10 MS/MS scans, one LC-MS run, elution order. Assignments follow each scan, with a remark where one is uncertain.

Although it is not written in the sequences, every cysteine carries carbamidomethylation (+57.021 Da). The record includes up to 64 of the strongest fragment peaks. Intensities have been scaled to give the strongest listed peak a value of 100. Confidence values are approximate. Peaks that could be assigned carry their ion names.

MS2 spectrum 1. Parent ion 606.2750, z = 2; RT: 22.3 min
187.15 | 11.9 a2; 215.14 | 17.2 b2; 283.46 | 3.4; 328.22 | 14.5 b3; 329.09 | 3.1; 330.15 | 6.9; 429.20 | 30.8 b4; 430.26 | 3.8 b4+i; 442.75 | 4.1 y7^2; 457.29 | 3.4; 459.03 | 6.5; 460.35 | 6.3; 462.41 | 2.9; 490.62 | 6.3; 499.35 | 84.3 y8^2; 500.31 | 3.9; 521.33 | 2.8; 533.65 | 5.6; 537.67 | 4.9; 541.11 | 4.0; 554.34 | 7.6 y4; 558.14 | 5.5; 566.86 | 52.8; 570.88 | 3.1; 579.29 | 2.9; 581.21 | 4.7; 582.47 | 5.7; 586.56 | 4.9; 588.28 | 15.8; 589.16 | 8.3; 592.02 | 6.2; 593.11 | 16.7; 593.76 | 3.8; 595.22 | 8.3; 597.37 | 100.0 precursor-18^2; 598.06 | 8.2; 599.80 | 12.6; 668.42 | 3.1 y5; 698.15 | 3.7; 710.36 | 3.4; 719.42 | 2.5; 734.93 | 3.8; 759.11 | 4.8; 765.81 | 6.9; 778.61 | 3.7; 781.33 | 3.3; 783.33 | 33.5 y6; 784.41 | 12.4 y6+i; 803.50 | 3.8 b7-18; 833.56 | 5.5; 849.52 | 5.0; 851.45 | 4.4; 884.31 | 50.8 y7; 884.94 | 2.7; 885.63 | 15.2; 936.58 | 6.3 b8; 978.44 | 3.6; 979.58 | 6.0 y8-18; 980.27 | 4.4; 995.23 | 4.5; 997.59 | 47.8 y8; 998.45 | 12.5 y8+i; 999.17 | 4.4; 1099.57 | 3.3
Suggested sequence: DVLTN(+0.98)NYDEK
Confidence: fair
Next best: DVLTNN(+0.98)YDEK [speculative]
Too few site-determining ions to place the modification firmly.
Neutral mass: 1210.535 Da

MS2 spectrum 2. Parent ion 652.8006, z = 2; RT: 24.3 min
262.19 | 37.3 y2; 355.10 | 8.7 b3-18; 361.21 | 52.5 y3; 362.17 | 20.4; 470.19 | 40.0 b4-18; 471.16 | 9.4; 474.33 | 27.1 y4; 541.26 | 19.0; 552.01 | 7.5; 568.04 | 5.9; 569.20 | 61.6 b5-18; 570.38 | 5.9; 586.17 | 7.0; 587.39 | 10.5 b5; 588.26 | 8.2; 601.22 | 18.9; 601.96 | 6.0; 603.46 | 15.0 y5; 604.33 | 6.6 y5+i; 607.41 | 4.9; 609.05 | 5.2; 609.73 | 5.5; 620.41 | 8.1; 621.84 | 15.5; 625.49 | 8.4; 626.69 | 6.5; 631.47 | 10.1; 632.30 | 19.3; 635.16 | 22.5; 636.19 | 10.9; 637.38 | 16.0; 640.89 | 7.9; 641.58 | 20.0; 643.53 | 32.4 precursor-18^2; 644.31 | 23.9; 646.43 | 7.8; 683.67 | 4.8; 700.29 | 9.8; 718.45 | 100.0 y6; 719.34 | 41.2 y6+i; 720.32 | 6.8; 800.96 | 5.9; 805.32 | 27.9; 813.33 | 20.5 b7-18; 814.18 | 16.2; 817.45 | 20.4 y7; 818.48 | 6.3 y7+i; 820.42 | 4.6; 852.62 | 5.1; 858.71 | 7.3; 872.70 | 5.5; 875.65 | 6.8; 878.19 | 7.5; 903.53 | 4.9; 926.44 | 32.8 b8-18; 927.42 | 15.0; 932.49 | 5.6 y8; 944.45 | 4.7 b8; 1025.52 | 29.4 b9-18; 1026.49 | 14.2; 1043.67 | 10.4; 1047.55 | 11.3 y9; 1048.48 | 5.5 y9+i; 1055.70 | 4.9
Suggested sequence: EQDDVN(+0.98)EIVSR
Confidence: good
Elemental formula: C52H85N15O24 | Protein match: Arginine repressor (argR, A0AAC9W373) | Neutral mass: 1303.587 Da | Order not fixed by the main ion series: E1-Q2, S10-R11

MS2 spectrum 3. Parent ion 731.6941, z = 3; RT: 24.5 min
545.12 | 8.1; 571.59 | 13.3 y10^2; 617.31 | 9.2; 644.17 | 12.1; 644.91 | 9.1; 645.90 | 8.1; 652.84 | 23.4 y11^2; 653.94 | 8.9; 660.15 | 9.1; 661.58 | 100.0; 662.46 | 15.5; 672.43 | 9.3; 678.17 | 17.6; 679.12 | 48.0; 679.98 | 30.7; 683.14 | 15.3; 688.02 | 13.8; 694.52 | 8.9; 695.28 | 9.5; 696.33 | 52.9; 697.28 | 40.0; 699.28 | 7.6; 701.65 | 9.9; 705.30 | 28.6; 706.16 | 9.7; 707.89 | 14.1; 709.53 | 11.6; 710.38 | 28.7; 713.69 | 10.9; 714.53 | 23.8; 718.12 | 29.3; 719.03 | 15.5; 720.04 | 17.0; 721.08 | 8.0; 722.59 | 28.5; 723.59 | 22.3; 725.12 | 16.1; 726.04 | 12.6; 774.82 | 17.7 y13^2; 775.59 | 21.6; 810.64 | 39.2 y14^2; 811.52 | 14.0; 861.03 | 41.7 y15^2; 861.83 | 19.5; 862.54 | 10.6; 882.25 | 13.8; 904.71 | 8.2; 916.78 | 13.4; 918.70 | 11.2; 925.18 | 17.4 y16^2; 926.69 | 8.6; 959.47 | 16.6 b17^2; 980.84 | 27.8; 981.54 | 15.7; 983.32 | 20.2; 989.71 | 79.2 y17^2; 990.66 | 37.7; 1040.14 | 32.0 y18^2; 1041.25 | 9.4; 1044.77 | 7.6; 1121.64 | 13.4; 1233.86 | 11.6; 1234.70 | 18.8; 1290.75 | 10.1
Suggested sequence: ITEQTALMYSQNHESLAQK selected as M+1
Confidence: firm
Elemental formula: C93H150N26O33S | Neutral mass: 2192.060 Da (M+1 peak) | Order not fixed by the main ion series: L7-M8, S10-A17, Q18-K19

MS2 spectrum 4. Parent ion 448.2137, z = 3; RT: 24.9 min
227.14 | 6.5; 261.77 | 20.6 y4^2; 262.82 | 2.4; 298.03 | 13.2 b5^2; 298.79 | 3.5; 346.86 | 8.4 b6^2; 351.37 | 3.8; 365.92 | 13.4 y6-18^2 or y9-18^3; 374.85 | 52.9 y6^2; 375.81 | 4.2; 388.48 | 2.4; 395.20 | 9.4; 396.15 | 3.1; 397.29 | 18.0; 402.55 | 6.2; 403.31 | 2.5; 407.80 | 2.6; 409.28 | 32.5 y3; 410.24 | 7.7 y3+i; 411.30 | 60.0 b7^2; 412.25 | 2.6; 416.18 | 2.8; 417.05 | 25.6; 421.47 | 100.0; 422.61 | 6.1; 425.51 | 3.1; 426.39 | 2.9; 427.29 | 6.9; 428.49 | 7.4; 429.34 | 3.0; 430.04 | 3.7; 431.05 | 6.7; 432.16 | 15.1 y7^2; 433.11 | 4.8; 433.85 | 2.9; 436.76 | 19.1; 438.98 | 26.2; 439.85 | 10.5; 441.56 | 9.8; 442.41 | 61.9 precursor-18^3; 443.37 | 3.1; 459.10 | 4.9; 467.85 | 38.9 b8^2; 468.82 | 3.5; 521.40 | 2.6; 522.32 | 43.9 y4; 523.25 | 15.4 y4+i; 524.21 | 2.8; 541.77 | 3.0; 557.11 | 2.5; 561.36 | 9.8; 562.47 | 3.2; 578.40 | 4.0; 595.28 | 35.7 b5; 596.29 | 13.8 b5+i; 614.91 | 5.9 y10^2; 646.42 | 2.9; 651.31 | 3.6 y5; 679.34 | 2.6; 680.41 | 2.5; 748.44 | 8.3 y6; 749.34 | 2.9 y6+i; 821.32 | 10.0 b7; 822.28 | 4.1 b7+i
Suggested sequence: NN(+0.98)HIDPELFDK
Confidence: fair
Next best: N(+0.98)NHIDPELFDK [speculative]
Too few site-determining ions to place the modification firmly.
Protein match: Citrate synthase (B2M23_17935, A0A1H0MUU0) | Neutral mass: 1341.619 Da

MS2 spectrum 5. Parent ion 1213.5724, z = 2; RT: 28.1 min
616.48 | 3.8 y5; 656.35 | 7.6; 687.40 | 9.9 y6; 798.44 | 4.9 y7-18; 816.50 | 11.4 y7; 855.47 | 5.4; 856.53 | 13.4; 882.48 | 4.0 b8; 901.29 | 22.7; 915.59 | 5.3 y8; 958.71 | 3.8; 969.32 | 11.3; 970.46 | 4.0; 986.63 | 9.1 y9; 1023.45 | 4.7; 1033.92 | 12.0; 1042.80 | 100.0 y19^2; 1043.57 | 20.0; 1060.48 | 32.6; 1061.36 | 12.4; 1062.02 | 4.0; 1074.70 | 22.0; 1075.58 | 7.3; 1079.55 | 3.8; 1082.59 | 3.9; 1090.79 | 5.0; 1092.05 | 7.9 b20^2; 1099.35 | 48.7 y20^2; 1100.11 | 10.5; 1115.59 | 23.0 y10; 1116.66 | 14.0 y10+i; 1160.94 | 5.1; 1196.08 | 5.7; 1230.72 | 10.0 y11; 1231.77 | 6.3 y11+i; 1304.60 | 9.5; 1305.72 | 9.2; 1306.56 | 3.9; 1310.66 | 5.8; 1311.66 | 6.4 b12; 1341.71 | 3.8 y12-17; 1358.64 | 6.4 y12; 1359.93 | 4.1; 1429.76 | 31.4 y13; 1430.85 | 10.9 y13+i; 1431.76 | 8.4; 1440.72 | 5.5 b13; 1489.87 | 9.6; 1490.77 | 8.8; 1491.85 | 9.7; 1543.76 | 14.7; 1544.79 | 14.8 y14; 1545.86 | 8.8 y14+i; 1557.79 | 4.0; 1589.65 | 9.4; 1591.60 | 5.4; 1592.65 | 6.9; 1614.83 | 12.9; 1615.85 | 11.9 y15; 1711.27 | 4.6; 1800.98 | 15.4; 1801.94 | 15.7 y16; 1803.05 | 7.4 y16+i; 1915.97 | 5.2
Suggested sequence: VEIPADWAN(+0.98)AQDEAVEAKDEPK
Confidence: good
Next best: VEIPADWANAQ(+0.98)DEAVEAKDEPK [speculative]
Too few site-determining ions to place the modification firmly.
Elemental formula: C105H160N26O40 | Protein match: Pyruvate:ferredoxin oxidoreductase (nifJ, A0AAC9W427) | Neutral mass: 2425.130 Da | Order not fixed by the main ion series: V1-E2, P4-D6, K18-E20, P21-K22

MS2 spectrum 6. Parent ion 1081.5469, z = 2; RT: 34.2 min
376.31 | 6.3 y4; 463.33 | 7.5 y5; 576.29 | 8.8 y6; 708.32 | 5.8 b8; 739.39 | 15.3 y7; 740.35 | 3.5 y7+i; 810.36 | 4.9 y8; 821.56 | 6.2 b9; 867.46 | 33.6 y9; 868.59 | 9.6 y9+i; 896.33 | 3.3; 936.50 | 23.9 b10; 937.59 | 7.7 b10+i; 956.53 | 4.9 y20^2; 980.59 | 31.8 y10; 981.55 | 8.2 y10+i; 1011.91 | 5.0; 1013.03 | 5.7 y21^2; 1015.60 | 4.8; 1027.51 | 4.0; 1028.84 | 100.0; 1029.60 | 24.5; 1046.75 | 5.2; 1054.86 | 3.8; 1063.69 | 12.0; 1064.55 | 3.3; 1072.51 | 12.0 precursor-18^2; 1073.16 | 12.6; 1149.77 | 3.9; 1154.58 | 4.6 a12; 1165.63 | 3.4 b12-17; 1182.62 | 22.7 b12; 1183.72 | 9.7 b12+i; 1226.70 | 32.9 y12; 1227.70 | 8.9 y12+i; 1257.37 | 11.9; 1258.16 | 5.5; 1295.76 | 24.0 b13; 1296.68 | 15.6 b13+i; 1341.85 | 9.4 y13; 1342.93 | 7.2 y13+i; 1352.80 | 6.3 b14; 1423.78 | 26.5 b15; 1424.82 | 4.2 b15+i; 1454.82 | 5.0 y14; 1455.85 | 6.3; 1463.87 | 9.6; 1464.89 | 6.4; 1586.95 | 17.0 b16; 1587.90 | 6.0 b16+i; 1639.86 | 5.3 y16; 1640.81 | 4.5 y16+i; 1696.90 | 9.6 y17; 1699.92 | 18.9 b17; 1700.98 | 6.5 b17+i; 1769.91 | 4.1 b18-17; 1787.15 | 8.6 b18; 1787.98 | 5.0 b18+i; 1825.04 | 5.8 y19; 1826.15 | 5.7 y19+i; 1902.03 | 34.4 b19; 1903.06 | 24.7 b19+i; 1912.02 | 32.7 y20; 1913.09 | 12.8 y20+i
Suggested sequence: HISGAGGQLDFVLGAYLSN(+0.98)GGK
Confidence: good
Elemental formula: C96H148N26O31 | Neutral mass: 2161.079 Da | Order not fixed by the main ion series: G4-A5, G7-Q8, F11-V12, G20-K22

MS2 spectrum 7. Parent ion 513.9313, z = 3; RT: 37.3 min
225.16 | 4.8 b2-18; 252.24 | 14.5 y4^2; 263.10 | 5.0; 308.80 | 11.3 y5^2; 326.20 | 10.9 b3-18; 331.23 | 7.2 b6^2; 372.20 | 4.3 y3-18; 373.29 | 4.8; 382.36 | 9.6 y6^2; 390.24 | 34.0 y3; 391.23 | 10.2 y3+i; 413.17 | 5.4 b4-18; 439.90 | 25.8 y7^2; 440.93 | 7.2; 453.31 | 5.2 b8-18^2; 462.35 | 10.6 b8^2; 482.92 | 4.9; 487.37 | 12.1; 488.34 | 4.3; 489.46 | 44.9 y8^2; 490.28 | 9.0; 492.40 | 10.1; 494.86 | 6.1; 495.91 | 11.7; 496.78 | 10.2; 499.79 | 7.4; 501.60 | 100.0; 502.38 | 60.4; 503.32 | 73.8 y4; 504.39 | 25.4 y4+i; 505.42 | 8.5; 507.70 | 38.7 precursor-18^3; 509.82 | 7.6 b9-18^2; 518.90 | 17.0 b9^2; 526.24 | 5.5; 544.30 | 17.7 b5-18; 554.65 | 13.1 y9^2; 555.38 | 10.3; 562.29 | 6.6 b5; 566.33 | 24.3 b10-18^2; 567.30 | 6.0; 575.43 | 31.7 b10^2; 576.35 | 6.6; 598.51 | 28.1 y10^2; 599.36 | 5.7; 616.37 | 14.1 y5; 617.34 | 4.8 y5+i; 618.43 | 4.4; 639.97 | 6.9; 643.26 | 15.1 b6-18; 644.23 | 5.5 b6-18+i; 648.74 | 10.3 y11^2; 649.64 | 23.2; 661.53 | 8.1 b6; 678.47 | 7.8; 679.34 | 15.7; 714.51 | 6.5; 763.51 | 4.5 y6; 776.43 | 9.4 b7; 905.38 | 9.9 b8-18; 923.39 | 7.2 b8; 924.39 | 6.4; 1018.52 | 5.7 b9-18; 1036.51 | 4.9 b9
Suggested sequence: ELTSMVDFLIENK selected as M+1
Confidence: firm
Elemental formula: C68H111N15O23S | Neutral mass: 1538.772 Da (M+1 peak) | Order not fixed by the main ion series: E1-L2, E11-K13

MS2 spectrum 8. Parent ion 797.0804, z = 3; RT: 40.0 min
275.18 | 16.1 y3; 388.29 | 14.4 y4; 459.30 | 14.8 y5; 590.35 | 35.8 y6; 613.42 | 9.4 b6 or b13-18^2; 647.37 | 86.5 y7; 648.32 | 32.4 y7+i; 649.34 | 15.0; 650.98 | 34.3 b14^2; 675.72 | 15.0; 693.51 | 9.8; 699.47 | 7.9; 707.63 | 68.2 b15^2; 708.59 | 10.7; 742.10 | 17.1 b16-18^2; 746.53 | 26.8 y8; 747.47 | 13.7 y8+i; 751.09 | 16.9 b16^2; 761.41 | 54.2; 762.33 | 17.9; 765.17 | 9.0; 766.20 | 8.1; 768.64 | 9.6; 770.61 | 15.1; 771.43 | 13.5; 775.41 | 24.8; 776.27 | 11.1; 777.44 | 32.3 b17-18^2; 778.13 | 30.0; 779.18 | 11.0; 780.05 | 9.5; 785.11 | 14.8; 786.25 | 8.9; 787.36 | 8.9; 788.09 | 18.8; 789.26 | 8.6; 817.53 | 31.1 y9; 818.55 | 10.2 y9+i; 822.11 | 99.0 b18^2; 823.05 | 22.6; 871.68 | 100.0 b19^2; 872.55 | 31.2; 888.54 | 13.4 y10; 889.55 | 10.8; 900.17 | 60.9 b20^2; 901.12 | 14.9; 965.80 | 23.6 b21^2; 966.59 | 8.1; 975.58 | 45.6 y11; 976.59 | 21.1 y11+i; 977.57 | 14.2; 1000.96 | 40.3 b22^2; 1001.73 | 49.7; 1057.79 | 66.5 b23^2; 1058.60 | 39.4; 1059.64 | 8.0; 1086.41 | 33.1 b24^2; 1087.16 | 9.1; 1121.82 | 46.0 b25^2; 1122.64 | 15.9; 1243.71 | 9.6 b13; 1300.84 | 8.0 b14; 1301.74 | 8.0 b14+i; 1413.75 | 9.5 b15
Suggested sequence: IPGVDMSTGSLGQGISAAVGMALGAK selected as M+1
Confidence: firm
Elemental formula: C101H174N28O34S2 | Neutral mass: 2388.219 Da (M+1 peak) | Order not fixed by the main ion series: I1-Q13

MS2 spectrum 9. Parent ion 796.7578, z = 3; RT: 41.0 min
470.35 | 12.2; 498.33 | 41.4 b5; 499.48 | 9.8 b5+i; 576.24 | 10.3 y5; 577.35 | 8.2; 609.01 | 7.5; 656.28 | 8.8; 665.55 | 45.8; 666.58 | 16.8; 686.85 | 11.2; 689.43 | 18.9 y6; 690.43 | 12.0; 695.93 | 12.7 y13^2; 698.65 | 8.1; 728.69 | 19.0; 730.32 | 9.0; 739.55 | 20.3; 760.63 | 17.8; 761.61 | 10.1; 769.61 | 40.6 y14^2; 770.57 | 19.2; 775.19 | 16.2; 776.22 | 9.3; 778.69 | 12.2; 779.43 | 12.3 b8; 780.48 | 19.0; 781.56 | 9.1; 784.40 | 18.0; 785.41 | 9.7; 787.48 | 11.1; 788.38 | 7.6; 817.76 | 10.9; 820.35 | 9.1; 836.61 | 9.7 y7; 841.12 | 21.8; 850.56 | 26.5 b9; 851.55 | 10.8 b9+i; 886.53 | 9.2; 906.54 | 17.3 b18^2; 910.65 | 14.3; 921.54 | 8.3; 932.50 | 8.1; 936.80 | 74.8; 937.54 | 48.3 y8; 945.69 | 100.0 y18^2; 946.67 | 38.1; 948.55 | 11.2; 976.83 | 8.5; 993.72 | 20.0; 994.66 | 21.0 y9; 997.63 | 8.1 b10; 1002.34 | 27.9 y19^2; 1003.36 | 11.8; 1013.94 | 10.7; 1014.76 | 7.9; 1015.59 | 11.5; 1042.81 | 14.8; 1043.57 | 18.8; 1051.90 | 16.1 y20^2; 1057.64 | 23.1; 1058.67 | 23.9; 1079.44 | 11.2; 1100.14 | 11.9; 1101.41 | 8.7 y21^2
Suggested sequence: ADVVLPALAFPEVAGTFINTEGR selected as M+1
Confidence: firm
Elemental formula: C109H171N27O33 | Neutral mass: 2387.252 Da (M+1 peak) | Order not fixed by the main ion series: A1-D2, P6-L8, P11-A14, N19-R23

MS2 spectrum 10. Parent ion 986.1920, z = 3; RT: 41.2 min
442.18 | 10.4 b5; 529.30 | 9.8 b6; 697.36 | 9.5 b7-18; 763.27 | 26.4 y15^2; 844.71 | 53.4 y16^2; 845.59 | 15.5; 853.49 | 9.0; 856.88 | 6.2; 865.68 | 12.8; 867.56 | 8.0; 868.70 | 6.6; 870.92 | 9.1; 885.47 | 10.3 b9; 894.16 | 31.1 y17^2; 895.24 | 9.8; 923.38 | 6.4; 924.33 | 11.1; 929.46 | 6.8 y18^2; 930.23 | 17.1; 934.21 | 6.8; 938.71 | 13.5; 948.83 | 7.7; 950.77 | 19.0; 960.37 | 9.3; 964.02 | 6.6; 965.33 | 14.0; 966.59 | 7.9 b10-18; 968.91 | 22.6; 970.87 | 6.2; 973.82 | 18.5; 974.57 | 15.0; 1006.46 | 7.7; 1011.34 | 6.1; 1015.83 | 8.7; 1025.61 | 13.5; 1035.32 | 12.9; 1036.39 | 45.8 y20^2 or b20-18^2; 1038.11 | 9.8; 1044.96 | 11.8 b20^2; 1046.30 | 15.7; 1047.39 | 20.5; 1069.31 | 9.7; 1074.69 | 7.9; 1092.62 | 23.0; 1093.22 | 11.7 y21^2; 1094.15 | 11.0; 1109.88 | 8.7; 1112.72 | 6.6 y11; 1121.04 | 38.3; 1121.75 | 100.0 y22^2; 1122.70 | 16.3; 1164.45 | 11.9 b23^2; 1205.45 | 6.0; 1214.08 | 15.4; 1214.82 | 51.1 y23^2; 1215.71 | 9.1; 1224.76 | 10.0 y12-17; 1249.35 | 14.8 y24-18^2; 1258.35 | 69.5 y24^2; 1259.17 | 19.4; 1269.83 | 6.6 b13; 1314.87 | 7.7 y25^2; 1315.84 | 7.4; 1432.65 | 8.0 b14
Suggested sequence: AADALSWGLVN(+0.98)AVYPADELMPAALKLAGK
Confidence: fair
Next best: AADALSWGLVNAVYPADELMPAALKLAGK selected as M+1 [speculative]
Deamidation and a 13C precursor both add about 1 Da.
Neutral mass: 2955.554 Da

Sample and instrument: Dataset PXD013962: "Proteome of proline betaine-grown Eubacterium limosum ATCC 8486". The biological material was derived from Eubacterium limosum. The study asks which enzymes let the human gut acetogen Eubacterium limosum demethylate proline betaine to N-methyl proline. Cells grown on defined medium with proline betaine were profiled by proteomics, and the proteomes were compared with lactate-grown cells to find the proline betaine:tetrahydrofolate methyltransferase system. Sample details: strain: ATCC 8486; material: cells; medium: defined medium with 50 mM proline betaine; treatment: growth substrate proline betaine. Enzyme: trypsin. Recorded on Orbitrap Fusion. Expect fragment mass errors of up to 0.5 m/z.